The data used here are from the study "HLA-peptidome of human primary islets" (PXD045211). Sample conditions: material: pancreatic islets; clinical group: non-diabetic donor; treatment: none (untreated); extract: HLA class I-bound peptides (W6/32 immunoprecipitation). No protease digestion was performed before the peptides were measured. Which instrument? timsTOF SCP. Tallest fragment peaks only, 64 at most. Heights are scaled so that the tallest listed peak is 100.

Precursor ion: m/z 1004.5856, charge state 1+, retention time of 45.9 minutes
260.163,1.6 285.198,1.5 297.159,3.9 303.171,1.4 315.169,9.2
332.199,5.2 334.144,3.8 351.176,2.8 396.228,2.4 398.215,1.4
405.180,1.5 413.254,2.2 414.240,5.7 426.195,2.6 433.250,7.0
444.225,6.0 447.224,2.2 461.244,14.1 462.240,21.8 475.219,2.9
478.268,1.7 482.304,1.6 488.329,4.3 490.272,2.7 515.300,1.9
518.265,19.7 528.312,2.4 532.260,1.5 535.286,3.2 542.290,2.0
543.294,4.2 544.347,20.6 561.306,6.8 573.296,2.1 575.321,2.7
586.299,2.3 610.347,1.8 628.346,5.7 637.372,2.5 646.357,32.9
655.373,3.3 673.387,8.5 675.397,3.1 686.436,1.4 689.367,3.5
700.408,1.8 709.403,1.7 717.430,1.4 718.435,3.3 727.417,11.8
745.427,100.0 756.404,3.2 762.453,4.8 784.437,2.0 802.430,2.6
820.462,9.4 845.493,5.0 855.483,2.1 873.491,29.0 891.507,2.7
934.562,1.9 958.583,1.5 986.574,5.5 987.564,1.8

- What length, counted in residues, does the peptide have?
  Its length is 9 residues.

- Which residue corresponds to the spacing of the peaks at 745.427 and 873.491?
  They sit 128.064 apart, and that matches glutamine (Q) (residue mass 128.059).

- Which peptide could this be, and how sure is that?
  ALFEGKVQL
Confidence: 99%
Alternative assignments: -

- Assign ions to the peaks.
  y2 260.16, y5 544.35, y6 673.39, y7 820.46, b3 332.20, b4 461.24, b5 518.27, b6 646.36, b7 745.43, b8 873.49, y6-H2O 655.37, b6-H2O 628.35, b7-H2O 727.42, b8-H2O 855.48, a4 433.25, a5 490.27, a7 717.43, a8 845.49, prec-H2O 986.57, prec-NH3 987.56, int(GKV) 285.20, int(EGK-H2O) 297.16, int(EGK) 315.17, int(FEG) 334.14, int(GKVQ) 413.25, int(EGKV) 414.24, int(LFEG) 447.22, int(FEGK) 462.24